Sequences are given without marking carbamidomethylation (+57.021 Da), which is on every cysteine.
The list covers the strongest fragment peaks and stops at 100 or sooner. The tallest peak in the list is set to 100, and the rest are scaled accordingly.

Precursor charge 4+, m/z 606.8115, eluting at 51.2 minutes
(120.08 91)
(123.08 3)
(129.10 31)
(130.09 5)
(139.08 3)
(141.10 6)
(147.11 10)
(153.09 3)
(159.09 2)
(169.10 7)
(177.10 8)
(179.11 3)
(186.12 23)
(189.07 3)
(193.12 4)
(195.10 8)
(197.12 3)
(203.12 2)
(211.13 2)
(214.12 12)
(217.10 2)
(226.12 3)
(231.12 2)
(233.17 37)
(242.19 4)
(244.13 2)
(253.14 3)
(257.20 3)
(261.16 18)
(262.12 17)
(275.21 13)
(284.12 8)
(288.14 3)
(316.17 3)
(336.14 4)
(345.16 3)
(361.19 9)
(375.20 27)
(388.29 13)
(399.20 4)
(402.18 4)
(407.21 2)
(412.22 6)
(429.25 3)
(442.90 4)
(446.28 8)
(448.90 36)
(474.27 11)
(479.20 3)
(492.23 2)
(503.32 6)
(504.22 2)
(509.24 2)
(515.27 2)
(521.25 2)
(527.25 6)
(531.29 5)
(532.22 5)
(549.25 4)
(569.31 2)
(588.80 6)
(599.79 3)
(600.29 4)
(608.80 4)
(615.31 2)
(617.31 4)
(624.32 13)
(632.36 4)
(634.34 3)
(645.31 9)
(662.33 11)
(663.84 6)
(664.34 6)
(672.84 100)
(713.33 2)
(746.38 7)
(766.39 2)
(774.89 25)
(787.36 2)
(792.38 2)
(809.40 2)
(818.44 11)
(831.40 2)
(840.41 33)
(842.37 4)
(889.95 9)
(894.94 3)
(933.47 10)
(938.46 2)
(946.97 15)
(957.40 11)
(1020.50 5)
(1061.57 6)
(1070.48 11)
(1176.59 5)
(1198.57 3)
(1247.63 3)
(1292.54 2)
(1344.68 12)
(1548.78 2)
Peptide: DRIFNVMGFPADKDWEDIKK
Reliability: probable
Molecular formula: C110H166N28O32S; Theoretical neutral mass: 2423.1944 Da; Matched intensity: 81%; Backbone bonds with an ion: 17 of 19; Protein: Cyclin-dependent kinase 8 (CDK8, P49336); Position in protein: 253-272; Taxon: Homo sapiens
Peak annotations: 120.08 (F immonium); 129.10 (y1-H2O); 130.09 (y1-NH3); 141.10 (int. PA-CO); 147.11 (y1); 159.09 (W immonium); 169.10 (int. PA); 186.12 (int. NV-CO); 189.07 (int. MG); 203.12 (int. VM-CO); 214.12 (int. NV); 231.12 (int. VM); 233.17 (int. IF-CO); 242.19 (int. IK); 244.13 (int. DK); 257.20 (y2-H2O); 261.16 (int. IF); 262.12 (int. FN); 275.21 (y2); 284.12 (int. PAD); 288.14 (int. VMG); 316.17 (int. FPA); 336.14 (int. MGF); 345.16 (int. NVM); 361.19 (int. FNV); 375.20 (int. IFN); 388.29 (y3); 402.18 (int. NVMG); 412.22 (int. PADK); 448.90 (y11^3); 474.27 (int. IFNV); 492.23 (int. FNVM); 503.32 (y4); 515.27 (b4-NH3); 527.25 (int. PADKD); 531.29 (y8^2); 588.80 (y9^2); 615.31 (y10-H2O^2); 624.32 (y10^2); 632.36 (y5); 663.84 (y11-H2O^2); 664.34 (y11-H2O^2 13C); 672.84 (y11^2); 713.33 (int. PADKDW); 746.38 (b13^2); 774.89 (y13^2); 818.44 (y6); 831.40 (y14-H2O^2); 840.41 (y14^2); 889.95 (y15^2); 933.47 (b8); 938.46 (y16-NH3^2); 946.97 (y16^2); 1020.50 (y17^2); 1061.57 (y8); 1176.59 (y9); 1247.63 (y10); 1344.68 (y11); 1548.78 (y13)

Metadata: The sample under study is from Homo sapiens. Ions fragmented via HCD.